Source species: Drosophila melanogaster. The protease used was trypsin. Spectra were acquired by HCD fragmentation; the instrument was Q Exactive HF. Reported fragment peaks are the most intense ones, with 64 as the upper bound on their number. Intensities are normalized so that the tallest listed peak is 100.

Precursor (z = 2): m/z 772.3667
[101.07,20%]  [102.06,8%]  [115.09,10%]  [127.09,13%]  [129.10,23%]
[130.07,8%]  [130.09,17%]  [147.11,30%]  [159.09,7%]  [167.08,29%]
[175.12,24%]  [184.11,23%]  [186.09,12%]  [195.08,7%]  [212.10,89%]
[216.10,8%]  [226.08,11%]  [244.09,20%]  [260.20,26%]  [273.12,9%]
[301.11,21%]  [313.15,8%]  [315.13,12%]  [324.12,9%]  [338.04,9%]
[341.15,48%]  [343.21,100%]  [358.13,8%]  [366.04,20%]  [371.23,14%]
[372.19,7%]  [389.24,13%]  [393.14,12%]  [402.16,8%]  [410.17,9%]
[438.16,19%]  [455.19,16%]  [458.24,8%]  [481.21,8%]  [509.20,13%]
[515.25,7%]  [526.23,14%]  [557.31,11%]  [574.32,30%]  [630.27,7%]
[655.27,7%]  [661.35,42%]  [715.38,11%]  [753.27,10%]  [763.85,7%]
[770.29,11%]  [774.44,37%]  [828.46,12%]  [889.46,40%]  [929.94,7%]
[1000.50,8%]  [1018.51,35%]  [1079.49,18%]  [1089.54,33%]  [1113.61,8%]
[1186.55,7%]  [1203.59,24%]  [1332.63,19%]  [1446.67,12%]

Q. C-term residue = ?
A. Lysine [K].

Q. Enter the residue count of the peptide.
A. Length: 14 residues.

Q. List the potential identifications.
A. {"PNENAEDLSGQELK": 0.99}

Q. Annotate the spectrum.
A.
* 147.11 = y1
* 260.20 = y2
* 389.24 = y3
* 574.32 = y5
* 661.35 = y6
* 774.44 = y7
* 889.46 = y8
* 1018.51 = y9
* 1089.54 = y10
* 1203.59 = y11
* 1332.63 = y12
* 1446.67 = y13
* 212.10 = b2
* 341.15 = b3
* 455.19 = b4
* 526.23 = b5
* 655.27 = b6
* 770.29 = b7
* 129.10 = y1-H2O
* 130.09 = y1-NH3
* 371.23 = y3-H2O
* 1000.50 = y9-H2O
* 1186.55 = y11-NH3
* 195.08 = b2-NH3
* 324.12 = b3-NH3
* 438.16 = b4-NH3
* 509.20 = b5-NH3
* 753.27 = b7-NH3
* 184.11 = a2
* 313.15 = a3
* 763.85 = prec-NH3 2+
* 186.09 = int NA
* 216.10 = int NE-CO
* 226.08 = int NE-H2O
* 244.09 = int NE
* 273.12 = int SGQ
* 315.13 = int ENA
* 358.13 = int NEN
* 402.16 = int SGQE
* 101.07 = imm. Q
* 102.06 = imm. E